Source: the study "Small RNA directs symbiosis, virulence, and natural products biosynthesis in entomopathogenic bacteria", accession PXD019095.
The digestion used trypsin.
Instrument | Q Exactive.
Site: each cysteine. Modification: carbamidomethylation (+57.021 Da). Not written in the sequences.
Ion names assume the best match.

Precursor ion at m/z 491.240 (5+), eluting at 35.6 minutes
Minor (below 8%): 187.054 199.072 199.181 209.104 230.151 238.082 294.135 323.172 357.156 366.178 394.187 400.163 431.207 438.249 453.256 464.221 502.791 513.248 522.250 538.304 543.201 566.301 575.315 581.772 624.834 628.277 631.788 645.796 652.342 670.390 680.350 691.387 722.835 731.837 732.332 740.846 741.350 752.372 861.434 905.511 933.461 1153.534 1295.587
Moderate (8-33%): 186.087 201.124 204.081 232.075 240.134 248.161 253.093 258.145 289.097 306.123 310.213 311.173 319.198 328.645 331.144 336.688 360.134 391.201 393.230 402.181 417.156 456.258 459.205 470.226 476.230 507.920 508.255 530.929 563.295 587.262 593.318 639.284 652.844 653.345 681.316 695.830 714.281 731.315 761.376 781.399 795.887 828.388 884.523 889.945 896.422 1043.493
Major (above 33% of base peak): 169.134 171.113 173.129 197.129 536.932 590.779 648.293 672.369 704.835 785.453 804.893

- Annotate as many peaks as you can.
  248.16	y2 +TK
319.20	y3 +A
456.26	y4 +H
593.32	y5 +H
680.35	y6 +S
781.40	y7 +T
391.20	y7^2+
896.42	y8 +D
1043.49	y9 +F
522.25	y9^2+
590.78	y10^2+ +H
394.19	y10^3+
1295.59	y11 +D
648.29	y11^2+
704.84	y12^2+ +I
470.23	y12^3+
761.38	y13^2+ +L
507.92	y13^3+
804.89	y14^2+ +S
536.93	y14^3+
861.43	y15^2+ +I
889.95	y16^2+ +G
933.46	y17^2+ +S
171.11	b2 +AV
331.14	b3 +C
402.18	b4 +A
459.21	b5 +G
587.26	b6 +Q
731.32	b8 +SG
1153.53	b22^2+
230.15	y2-H2O
438.25	y4-H2O
513.25	y9-H2O^2+
581.77	y10-H2O^2+
639.28	y11-H2O^2+
695.83	y12-H2O^2+
752.37	y13-H2O^2+
795.89	y14-H2O^2+
714.28	b8-NH3
431.21	a5
173.13	internal IS-CO
186.09	internal GQ
201.12	internal IS
204.08	internal CA-CO
209.10	internal HA
232.08	internal CA
240.13	internal SGI-H2O
253.09	internal DH
258.15	internal SGI
289.10	internal CAG
366.18	internal IDH
400.16	internal DHF
417.16	internal CAGQ
508.26	y13^3+ isotope

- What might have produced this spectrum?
  AVCAGQSGISLIDHFDTSHHATK [99%]

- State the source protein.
  3-oxoacyl-[acyl-carrier-protein] synthase 2 (fabF, A0A6L9JLJ1), residues 27 to 49.

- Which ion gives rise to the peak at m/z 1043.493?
  Identity of m/z 1043.493: y9 - the last 9 residues (FDTSHHATK), charge 1+.